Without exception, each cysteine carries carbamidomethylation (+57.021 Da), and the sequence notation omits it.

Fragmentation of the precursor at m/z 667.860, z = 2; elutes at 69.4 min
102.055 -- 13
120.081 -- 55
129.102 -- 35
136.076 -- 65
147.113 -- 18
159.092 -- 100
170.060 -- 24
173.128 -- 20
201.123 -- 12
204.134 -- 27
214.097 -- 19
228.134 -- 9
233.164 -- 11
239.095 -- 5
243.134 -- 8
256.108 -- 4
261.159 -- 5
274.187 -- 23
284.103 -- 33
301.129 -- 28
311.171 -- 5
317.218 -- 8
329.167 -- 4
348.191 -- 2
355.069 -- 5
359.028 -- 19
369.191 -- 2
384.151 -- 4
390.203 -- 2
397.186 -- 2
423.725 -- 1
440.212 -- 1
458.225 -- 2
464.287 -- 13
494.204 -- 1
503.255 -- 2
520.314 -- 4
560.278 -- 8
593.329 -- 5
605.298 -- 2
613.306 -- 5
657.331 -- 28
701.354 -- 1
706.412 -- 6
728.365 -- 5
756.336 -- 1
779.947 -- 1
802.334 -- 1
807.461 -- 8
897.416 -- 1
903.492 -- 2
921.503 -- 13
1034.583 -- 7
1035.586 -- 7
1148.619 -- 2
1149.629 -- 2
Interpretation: WNINTLEFLGK (50%); alternatively WNINTLEFIGK (50%)
Explained peaks (top candidate):
m/z 147.11: y1
m/z 204.13: y2
m/z 317.22: y3
m/z 464.29: y4
m/z 593.33: y5
m/z 706.41: y6
m/z 807.46: y7
m/z 921.50: y8
m/z 1034.58: y9
m/z 301.13: b2
m/z 129.10: y1-H2O
m/z 903.49: y8-H2O
m/z 284.10: b2-NH3
m/z 397.19: b3-NH3
m/z 228.13: internal NI
m/z 233.16: internal FL-CO
m/z 243.13: internal LE
m/z 261.16: internal FL
m/z 390.20: internal LEF
m/z 458.23: internal NTLE
m/z 102.06: immonium E
m/z 120.08: immonium F
m/z 159.09: immonium W
m/z 1035.59: y9 M+1

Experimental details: Proteins were digested with trypsin. Spectrometer: Q Exactive HF.